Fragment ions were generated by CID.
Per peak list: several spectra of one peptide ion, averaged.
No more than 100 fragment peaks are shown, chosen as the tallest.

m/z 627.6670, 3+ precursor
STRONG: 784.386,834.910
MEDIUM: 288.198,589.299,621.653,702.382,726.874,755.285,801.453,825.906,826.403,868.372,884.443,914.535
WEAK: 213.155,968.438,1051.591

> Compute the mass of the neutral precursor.
1879.979 Da, from (m/z − 1.00728) × 3.

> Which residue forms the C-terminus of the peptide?
R = arginine.

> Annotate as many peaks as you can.
213.155	b2
288.198	y2
589.299	y4
621.653	parent-H2O+++
702.382	y5
726.874	y12++
784.386	y13++
801.453	y6
825.906	y14-H2O++
826.403	y14-NH3++
834.910	y14++
884.443	y15++
914.535	y7
1051.591	y8

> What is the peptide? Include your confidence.
LVTDGTENHLVLWDLR
Estimated probability: 0.99

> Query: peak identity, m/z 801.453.
The signal at m/z 801.453 corresponds to y6, namely the last 6 residues (VLWDLR), charge 1+.